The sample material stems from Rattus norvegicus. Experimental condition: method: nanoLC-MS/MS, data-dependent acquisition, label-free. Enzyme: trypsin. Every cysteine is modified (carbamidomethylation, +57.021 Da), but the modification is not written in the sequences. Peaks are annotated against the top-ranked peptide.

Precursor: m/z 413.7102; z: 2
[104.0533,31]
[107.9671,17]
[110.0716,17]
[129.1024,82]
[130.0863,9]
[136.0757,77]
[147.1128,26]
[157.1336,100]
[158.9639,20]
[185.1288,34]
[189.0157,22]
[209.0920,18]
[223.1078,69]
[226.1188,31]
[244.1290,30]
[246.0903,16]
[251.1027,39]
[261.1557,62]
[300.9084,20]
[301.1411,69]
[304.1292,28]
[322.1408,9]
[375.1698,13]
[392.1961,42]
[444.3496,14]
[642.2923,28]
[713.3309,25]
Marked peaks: 157.1336 = a(2), 129.1024 = y(1)-H2O, 136.0757 = Imm-Y, 223.1078 = internal SY-CO, 261.1557 = y(2), 392.1961 = y(3), 251.1027 = internal SY, 185.1288 = b(2), 104.0533 = Imm-M, 244.1290 = y(2)-NH3, 642.2923 = y(5), 304.1292 = internal ASY-H2O, 147.1128 = y(1), 713.3309 = y(6), 246.0903 = internal MN, 375.1698 = y(3)-NH3, 322.1408 = internal ASY, 130.0863 = y(1)-NH3
Putative peptide: LASYMNK (99%)
Modified residues: none; Mass error: +0.4 ppm; Explained intensity: 76%; Organism: Rattus norvegicus; Neutral mass: 825.406 Da